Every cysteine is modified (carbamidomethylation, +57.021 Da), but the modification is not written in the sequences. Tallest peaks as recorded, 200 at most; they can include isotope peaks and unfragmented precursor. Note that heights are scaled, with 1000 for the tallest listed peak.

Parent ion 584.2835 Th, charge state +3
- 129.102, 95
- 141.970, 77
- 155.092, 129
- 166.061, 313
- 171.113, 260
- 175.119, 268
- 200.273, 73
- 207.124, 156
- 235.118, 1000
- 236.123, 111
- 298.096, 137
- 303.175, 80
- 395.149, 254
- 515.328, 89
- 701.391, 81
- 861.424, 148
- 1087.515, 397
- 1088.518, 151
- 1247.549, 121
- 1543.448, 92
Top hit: IGVPHCPECGEVIQR, probability 99%
Chemical formula: C73H119N23O23S2; Calculated monoisotopic mass: 1749.8291 Da; Error: -0.2 ppm; Matched intensity: 46%; Cleavages seen: 8 of 14; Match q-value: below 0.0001; Order not shown by the fragments: I1-G2, V3-H5, P7-E8, G10-E11, V12-I13
Fragment assignments:
- 1087.515: y9
- 175.119: y1
- 171.113: b2
- 395.149: int PHC
- 1088.518: y9 iso1
- 861.424: y7
- 1247.549: y10
- 515.328: y4
- 701.391: y6
- 303.175: y2

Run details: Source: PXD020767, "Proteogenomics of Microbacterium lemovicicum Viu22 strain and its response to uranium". Organism(s): Microbacterium sp. LEw-1055. Sample conditions: strain: Viu22. The proteins underwent trypsin digestion. Spectra from Q Exactive HF.